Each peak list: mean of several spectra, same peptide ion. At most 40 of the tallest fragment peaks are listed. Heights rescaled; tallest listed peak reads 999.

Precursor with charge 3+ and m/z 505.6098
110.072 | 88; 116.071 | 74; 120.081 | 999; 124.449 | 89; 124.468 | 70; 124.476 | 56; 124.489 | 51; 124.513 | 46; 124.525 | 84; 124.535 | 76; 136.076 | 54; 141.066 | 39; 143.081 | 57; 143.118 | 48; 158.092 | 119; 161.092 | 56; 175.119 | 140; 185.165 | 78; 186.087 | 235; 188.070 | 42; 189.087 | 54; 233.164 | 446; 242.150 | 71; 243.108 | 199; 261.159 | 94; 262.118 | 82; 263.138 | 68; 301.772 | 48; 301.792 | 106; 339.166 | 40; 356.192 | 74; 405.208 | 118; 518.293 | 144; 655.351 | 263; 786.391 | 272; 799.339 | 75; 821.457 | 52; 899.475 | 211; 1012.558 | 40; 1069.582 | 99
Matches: {"LFNAGLLMHITER": "99%"}
Mods: none
Calculated monoisotopic mass: 1513.8075 Da
Matched intensity: 73%
Labelled peaks:
110.072 | 88 = H immonium; 116.071 | 74 = ?; 120.081 | 999 = F immonium; 124.449 | 89 = ?; 124.468 | 70 = ?; 124.476 | 56 = ?; 124.489 | 51 = ?; 124.513 | 46 = ?; 124.525 | 84 = ?; 124.535 | 76 = ?; 136.076 | 54 = ?; 141.066 | 39 = ?; 143.081 | 57 = ?; 143.118 | 48 = ?; 158.092 | 119 = y1-NH3; 161.092 | 56 = ?; 175.119 | 140 = y1; 185.165 | 78 = ?; 186.087 | 235 = int NA; 188.070 | 42 = ?; 189.087 | 54 = ?; 233.164 | 446 = a2; 242.150 | 71 = int AGL; 243.108 | 199 = int NAG; 261.159 | 94 = b2; 262.118 | 82 = int FN; 263.138 | 68 = ?; 301.772 | 48 = ?; 301.792 | 106 = ?; 339.166 | 40 = ?; 356.192 | 74 = int NAGL; 405.208 | 118 = y3; 518.293 | 144 = y4; 655.351 | 263 = y5; 786.391 | 272 = y6; 799.339 | 75 = ?; 821.457 | 52 = ?; 899.475 | 211 = y7; 1012.558 | 40 = y8; 1069.582 | 99 = y9

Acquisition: The analysed material came from Escherichia coli. Fragmentation was carried out by HCD.